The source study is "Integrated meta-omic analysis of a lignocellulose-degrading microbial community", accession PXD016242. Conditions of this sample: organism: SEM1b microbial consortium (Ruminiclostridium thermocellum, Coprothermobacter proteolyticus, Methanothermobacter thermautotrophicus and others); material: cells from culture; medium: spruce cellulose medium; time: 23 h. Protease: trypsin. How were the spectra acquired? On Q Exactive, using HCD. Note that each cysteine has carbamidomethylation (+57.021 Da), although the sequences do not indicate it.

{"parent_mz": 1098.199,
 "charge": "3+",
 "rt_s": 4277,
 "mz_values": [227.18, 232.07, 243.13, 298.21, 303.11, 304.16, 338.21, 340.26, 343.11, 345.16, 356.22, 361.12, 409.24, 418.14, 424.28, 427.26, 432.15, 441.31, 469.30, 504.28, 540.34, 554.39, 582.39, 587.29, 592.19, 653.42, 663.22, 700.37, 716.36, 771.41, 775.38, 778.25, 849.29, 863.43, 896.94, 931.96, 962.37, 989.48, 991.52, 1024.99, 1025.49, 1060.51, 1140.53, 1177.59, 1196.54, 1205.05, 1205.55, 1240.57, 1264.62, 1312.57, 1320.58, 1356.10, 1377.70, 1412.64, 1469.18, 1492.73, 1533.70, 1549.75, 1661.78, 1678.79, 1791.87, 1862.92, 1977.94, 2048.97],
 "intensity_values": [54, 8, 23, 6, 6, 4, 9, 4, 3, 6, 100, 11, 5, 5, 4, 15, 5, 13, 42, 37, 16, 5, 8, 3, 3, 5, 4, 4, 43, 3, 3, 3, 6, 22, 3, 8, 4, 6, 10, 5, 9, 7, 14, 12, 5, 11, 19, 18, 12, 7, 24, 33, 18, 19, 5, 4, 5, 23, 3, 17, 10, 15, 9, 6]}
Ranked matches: {"LIELLACAECAADALEGDLSGEKFPDSLER": "50%", "LIEILACAECAADALEGDLSGEKFPDSLER": "50%"}
Neutral mass: 3291.575 Da
Assigned peaks, taking the likeliest candidate: {"y2": 304.16, "y4": 504.28, "y6": 716.36, "y7": 863.43, "y8": 991.52, "y10": 1177.59, "y11": 1264.62, "y12": 1377.70, "y13": 1492.73, "y14": 1549.75, "y14++": 775.38, "y15": 1678.79, "y16": 1791.87, "y17": 1862.92, "y17++": 931.96, "y18": 1977.94, "y18++": 989.48, "y19": 2048.97, "y19++": 1024.99, "y20++": 1060.51, "y21++": 1140.53, "y22++": 1205.05, "y23++": 1240.57, "y24++": 1320.58, "y25++": 1356.10, "y26++": 1412.64, "y27++": 1469.18, "y28++": 1533.70, "b2": 227.18, "b3": 356.22, "b4": 469.30, "b5": 582.39, "b6": 653.42, "y15-NH3": 1661.78, "y22-NH3++": 1196.54, "b3-H2O": 338.21, "a4": 441.31, "a5": 554.39, "int. AC": 232.07, "int. IE": 243.13, "int. LLA": 298.21, "int. ACA": 303.11, "int. CAE-H2O": 343.11, "int. LAC": 345.16, "int. CAE": 361.12, "int. CAAD": 418.14, "int. ELLA": 427.26, "int. ACAE": 432.15, "y19++ iso1": 1025.49, "y22++ iso1": 1205.55}